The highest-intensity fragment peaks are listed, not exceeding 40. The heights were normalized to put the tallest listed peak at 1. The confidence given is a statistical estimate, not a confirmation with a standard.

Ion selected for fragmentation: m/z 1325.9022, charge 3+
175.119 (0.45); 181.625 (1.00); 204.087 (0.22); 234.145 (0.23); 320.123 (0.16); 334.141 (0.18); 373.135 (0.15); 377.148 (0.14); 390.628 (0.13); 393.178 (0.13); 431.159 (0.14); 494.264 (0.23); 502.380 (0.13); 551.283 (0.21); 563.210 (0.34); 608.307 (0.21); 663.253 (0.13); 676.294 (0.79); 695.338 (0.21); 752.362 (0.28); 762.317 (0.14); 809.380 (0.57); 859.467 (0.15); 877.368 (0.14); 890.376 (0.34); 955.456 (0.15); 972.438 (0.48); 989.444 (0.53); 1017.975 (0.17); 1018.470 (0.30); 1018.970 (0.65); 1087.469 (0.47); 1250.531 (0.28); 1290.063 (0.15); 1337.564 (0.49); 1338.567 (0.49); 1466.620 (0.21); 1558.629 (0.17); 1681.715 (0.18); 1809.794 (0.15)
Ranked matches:
1) [Acetyl]-SGFDNLNSGFYQTSYSIDEQSQQSYDYGGSGGPYSK (confidence 0.90)
Elemental formula: C173H239N43O66
Matched intensity: 54%
Measured neutral mass: 3974.685 Da
Order taken from the database: S1-F3, D4-N5, N7-S8, G9-Q23, P33-Y34, S35-K36
Peaks accounted for: 234.145 [y2]; 320.123 [internal-GFD]; 334.141 [b3]; 373.135 [internal-DEQ]; 377.148 [internal-FDN]; 393.178 [internal-YQT]; 431.159 [b4-18]; 494.264 [y4]; 551.283 [y5]; 563.210 [b5]; 608.307 [y6]; 676.294 [b6]; 695.338 [y7]; 752.362 [y8]; 809.380 [y9]; 877.368 [b8]; 972.438 [y10]; 1087.469 [y11]; 1250.531 [y12]; 1337.564 [y13]; 1338.567 [y13 M+1]

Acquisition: Source species: Cricetulus griseus. The sample: strain: CHO-K1GS (non-antibody producing); material: cell pellet; medium: CD FortiCHO with 4 mM L-glutamine; treatment: cycloheximide before harvest; dose: 100 µg/ml for 5 min; time: 96 h (exponential phase). Digest: trypsin. Fragment spectra were generated by HCD and measured on Orbitrap Eclipse.